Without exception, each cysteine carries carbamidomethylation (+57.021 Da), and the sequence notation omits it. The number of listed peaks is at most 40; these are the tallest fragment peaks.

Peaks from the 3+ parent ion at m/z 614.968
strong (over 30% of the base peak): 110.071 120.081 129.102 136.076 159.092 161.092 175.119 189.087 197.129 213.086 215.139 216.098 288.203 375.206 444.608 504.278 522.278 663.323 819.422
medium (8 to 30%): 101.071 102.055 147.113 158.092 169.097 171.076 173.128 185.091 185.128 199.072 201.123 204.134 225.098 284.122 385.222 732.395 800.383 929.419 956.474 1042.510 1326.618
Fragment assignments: 175.119 (y(1)+ +R), 288.203 (y(2)+ +L), 504.278 (y(4)+ +SE), 732.395 (y(6)+ +LD), 819.422 (y(7)+ +S), 956.474 (y(8)+ +H), 1326.618 (y(12)+), 189.087 (b(2)+ +TS), 800.383 (b(8)+), 158.092 (y(1)-NH3+), 171.076 (b(2)-H2O+), 161.092 (a(2)+), 284.122 (int PDA), 101.071 (Imm-Q), 102.055 (Imm-E), 110.071 (Imm-H)
Sequence: TSSQLPDASHSLDSELR [99%]
Formula: C75H123N23O31 | Observed mass: 1841.882 Da

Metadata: The study covers Rattus norvegicus and Clonorchis sinensis. Proteolysis: trypsin. Analysis was carried out on LTQ Orbitrap Elite.